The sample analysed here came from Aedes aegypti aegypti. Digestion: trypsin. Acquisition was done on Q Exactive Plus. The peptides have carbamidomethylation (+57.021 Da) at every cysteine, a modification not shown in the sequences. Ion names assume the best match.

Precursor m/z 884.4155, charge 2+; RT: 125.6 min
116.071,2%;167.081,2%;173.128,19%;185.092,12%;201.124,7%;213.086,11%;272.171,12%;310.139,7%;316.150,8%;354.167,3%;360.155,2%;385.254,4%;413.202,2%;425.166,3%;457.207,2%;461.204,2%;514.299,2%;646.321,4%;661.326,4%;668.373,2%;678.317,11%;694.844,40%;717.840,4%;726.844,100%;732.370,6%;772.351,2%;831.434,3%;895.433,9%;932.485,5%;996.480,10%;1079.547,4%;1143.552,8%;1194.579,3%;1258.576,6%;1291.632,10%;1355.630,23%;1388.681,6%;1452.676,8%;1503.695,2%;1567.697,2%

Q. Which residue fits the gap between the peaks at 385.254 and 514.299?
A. Measured gap 129.045 versus residue mass 129.043: a match to glutamate (E).

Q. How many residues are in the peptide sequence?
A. Length: 15 residues.

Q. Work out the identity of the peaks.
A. [(272.17, "y2+ +PR"), (385.25, "y3+ +I"), (514.30, "y4+ +E"), (732.37, "y6+ +AM[+15.9949]"), (895.43, "y7+ +Y"), (996.48, "y8+ +T"), (1143.55, "y9+ +F"), (1258.58, "y10+ +D"), (1355.63, "y11+ +P"), (678.32, "y11++"), (1452.68, "y12+ +P"), (726.84, "y12++"), (1567.70, "y13+ +D"), (201.12, "b2+ +SI"), (316.15, "b3+ +D"), (413.20, "b4+ +P"), (772.35, "b7+ +PDF"), (668.37, "y6-CH4SO+"), (831.43, "y7-CH4SO+"), (932.49, "y8-CH4SO+"), (1079.55, "y9-CH4SO+"), (1194.58, "y10-CH4SO+"), (1291.63, "y11-CH4SO+"), (646.32, "y11-CH4SO++"), (1388.68, "y12-CH4SO+"), (694.84, "y12-CH4SO++"), (717.84, "y12-H2O++"), (173.13, "a2+"), (185.09, "int DP-CO"), (213.09, "int DP"), (310.14, "int DPP"), (360.16, "int PDF"), (425.17, "int DPPD"), (457.21, "int PPDF"), (461.20, "int PDFT")]

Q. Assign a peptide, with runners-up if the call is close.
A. SIDPPDFTYAM[+15.9949]EIPR (very high)

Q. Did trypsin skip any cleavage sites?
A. Missed sites: 0.

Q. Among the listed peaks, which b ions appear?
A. b2, b3, b4 and b7.